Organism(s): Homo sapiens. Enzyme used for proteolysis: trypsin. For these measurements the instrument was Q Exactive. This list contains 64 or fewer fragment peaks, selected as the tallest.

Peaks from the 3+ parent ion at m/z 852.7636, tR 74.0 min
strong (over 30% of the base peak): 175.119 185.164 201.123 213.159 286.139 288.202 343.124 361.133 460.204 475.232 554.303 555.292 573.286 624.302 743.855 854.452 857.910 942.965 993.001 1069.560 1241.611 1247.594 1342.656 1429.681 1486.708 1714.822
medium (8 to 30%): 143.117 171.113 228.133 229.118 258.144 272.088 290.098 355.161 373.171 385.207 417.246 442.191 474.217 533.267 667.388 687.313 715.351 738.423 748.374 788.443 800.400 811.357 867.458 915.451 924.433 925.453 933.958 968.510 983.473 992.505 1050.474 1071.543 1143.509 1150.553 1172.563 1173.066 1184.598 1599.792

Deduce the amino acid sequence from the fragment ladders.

The precursor ion at m/z 852.7636 carries charge 3+, so its neutral mass is 2555.269 Da.

We read the y series from the C-terminus, starting from water plus a proton (19.018):
y1 175.119: +156.101 = R
y2 288.202: +113.083 = L/I
y3 417.246: +129.044 = E
y4 554.303: +137.057 = H
y5 667.388: +113.085 = L/I
y6 738.423: +71.035 = A
y7 867.458: +129.035 = E
y8 968.510: +101.052 = T
y9 1069.560: +101.050 = T
y10 1184.598: +115.038 = D
y11 1241.611: +57.013 = G
y12 1342.656: +101.045 = T
y13 1429.681: +87.025 = S
y14 1486.708: +57.027 = G
y15 1599.792: +113.084 = L/I
y16 1714.822: +115.030 = D
MH+ exceeds the last y ion by 841.45, corresponding to a stretch that the mass alone does not identify

From a start of one proton (1.007), the b ions read from the N-terminal end:
b2 213.159: +212.152 = tentatively L/I + V, order unknown
b 573.286: +360.127 = a stretch that the mass alone does not identify

Given the precursor mass, the b ion at 573.286 and the y ion at 1714.822 break bonds that are 269.18 apart: tentatively L/I + R, order unknown

Sequence with mass gaps: {212.152}{360.127}{269.18}DLGSTGDTTEALHELR. Each L may be isoleucine.

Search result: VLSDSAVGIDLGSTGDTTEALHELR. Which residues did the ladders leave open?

VL weighs 212.152, for the gap of 212.152.
SDSA weighs 360.128, for the gap of 360.127.
VGI weighs 269.174, for the gap of 269.18.
The peptide's calculated mass is 2555.271 Da.

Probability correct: 99%
Fragment ions:
143.117 → int AV-CO
171.113 → int AV
175.119 → y1
185.164 → a2
201.123 → int LS
213.159 → b2
228.133 → int AVG
229.118 → int ID
258.144 → int SAV
272.088 → int SDS-H2O
286.139 → int GID
288.202 → y2
290.098 → int SDS
361.133 → int SDSA
373.171 → int DSAV
385.207 → int VGID
417.246 → y3
554.303 → y4
573.286 → b6
667.388 → y5
715.351 → y13(2+)
738.423 → y6
743.855 → y14(2+)
800.400 → y15(2+)
857.910 → y16(2+)
867.458 → y7
933.958 → y18-H2O(2+)
942.965 → y18(2+)
968.510 → y8
992.505 → y19(2+)
993.001 → y19(2+) isotope
1069.560 → y9
1071.543 → y21(2+)
1172.563 → y23(2+)
1173.066 → y23(2+) isotope
1184.598 → y10
1241.611 → y11
1342.656 → y12
1429.681 → y13
1486.708 → y14
1599.792 → y15
1714.822 → y16